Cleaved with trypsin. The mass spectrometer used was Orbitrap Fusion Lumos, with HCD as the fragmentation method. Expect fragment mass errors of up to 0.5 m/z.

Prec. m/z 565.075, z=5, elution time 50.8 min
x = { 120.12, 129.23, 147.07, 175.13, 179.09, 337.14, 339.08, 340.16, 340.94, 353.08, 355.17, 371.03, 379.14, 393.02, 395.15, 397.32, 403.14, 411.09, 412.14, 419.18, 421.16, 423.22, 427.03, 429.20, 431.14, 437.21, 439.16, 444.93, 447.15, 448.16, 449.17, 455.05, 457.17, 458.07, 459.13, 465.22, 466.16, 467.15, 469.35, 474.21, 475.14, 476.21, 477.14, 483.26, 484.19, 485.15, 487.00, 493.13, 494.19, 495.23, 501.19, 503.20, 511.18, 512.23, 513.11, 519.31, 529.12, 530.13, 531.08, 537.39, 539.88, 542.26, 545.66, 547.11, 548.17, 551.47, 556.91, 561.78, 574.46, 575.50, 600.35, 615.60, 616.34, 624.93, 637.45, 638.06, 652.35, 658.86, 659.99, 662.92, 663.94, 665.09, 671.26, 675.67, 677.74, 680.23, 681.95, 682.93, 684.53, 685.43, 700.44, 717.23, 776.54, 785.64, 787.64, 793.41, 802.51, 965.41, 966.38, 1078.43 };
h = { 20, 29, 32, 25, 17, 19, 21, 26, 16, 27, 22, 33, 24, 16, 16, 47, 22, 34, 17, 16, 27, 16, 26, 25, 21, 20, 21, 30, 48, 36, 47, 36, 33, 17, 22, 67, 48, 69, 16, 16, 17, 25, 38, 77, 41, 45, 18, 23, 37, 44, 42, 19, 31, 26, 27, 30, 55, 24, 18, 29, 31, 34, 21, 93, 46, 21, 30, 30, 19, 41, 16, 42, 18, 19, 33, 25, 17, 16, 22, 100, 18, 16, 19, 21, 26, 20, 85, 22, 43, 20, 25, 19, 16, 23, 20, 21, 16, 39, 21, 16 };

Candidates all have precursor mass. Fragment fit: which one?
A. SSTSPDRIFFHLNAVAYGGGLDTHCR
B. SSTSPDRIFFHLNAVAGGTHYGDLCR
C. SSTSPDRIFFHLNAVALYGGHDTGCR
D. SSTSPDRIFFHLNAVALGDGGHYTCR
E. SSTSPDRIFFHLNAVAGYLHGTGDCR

Answer: D
Matched b and y ions by option: 13 for A, 13 for B, 15 for C, 19 for D and 16 for E.

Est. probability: 0.99
Ions assigned: imm(F) at 120.12, a2 at 147.07, y1 or b2 at 175.13, y3 at 379.14, y7 2+ at 397.32, y10 2+ at 539.88, y4 at 542.26, y11 2+ or b6 at 575.50, b14 2+ at 787.64, y7 at 793.41, y9 at 965.41, y9 isotope at 966.38, y10 at 1078.43